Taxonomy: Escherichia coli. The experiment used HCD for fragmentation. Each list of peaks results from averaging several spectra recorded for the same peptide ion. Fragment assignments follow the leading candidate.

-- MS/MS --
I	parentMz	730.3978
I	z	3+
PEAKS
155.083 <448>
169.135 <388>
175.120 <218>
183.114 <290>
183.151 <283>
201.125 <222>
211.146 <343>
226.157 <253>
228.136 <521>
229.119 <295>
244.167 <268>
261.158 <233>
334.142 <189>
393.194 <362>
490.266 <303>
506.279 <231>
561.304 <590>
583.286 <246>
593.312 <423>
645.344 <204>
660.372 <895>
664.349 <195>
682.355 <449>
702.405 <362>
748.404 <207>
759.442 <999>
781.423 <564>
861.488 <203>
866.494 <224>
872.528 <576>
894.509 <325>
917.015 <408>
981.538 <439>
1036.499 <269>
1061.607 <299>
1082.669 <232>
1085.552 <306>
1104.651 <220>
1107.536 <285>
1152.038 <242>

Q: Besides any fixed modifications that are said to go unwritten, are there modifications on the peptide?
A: Yes. Mods: a sodium ion in place of a proton on D10.

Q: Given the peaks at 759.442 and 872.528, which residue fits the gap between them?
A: Spacing 113.086 -> leucine or isoleucine (L/I), residue mass 113.084.

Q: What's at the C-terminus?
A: Lysine (K).

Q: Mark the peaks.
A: {"y3": 261.158, "y5": 490.266, "y6": 561.304, "y7": 660.372, "y8": 759.442, "y9": 872.528, "y11": 1082.669, "y14^2+": 702.405, "y17^2+": 866.494, "y18^2+": 917.015, "y19^2+": 981.538, "b3": 228.136, "b10": 1036.499, "b11": 1107.536, "int. PL-CO": 183.151, "int. VE-CO": 201.125, "int. PL": 211.146, "int. VE": 229.119}

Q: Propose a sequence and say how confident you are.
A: GAVETAEKLDAPLIVVATQGGK with a sodium ion in place of a proton (+21.982 Da); the site is not settled
Match probability: 99%